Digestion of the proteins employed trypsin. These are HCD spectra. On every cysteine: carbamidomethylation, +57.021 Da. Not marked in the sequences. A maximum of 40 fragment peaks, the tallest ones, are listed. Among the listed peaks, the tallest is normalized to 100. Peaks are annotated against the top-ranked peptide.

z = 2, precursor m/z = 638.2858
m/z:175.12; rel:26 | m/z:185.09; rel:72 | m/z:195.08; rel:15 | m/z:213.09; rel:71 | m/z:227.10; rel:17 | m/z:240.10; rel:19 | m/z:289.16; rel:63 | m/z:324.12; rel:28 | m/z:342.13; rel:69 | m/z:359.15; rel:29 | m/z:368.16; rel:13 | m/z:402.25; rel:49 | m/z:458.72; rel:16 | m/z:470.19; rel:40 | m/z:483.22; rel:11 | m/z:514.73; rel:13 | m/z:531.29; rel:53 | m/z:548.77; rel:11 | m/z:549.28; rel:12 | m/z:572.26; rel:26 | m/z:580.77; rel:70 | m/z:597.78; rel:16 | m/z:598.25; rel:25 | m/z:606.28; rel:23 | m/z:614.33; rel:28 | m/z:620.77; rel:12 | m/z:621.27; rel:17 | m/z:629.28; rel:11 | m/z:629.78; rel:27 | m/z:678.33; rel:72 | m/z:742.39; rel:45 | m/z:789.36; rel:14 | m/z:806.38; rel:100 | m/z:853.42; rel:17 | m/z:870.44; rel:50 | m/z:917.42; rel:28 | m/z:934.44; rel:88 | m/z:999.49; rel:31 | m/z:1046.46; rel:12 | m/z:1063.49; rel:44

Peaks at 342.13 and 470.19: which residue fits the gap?
With a residue mass of 128.06, glutamine (Q) matches the gap of 128.06.

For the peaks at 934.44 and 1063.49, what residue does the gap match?
Between the peaks lies a gap of 129.05, matching glutamate (E), for which the residue mass is 129.04.

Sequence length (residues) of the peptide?
The peptide is 10 residues long.

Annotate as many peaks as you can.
{"y1": 175.12, "y2": 289.16, "y3": 402.25, "y4": 531.29, "y5": 678.33, "y6": 806.38, "y7": 934.44, "y8": 1063.49, "y9++": 580.77, "b2": 213.09, "b3": 342.13, "b4": 470.19, "b5": 598.25, "y5-CH4SO": 614.33, "y6-CH4SO": 742.39, "y6-NH3": 789.36, "y7-CH4SO": 870.44, "y7-NH3": 917.42, "y7-H2O++": 458.72, "y8-CH4SO": 999.49, "y8-NH3": 1046.46, "y9-CH4SO++": 548.77, "y9-NH3++": 572.26, "b2-H2O": 195.08, "b3-H2O": 324.12, "a2": 185.09, "precursor-CH4SO++": 606.28, "precursor-H2O++": 629.28, "precursor-NH3++": 629.78, "int PE": 227.10, "y9-CH4SO++ iso1": 549.28}

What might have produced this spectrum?
DPEQQM[Oxidation]ELNR (confidence 99%)